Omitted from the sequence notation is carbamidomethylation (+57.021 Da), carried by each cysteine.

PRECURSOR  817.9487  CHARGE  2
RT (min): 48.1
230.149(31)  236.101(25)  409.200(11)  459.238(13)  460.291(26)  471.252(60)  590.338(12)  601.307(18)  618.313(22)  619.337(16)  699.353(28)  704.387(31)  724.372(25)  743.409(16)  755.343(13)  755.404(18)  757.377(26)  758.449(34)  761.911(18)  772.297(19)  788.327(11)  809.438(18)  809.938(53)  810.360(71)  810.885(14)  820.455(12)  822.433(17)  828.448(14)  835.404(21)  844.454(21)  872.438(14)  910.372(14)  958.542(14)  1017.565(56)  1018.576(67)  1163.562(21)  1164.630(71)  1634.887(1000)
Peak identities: 1634.887 p; 1164.630 y11; 1018.576 y10 iso1; 471.252 b4; 1017.565 y10; 758.449 y7; 704.387 y13++; 460.291 y4; 618.313 b5; 601.307 b5-NH3; 809.438 p-NH3++
Likeliest peptide: INDKFTTGANITIAR [strong, 90%]
Modified residues: none | Calculated mass: 1633.8788 Da | Mass error: +2.5 ppm | Explained intensity: 71% | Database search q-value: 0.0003 | From protein: TonB-linked outer membrane protein, SusC/RagA family (SAMN05444388_10710, A0A1M5QGJ0) | Species: Flavobacterium johnsoniae | Measured neutral mass: 1633.883 Da | Order not fixed by the main ion series: I1-N2, D3-K4, T6-G8, A9-I11, T12-R15

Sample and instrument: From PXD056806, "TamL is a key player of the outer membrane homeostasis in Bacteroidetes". The biological material was derived from Flavobacterium johnsoniae. Conditions of this sample: medium: CYE medium. The protease here was trypsin. Instrument = timsTOF Pro.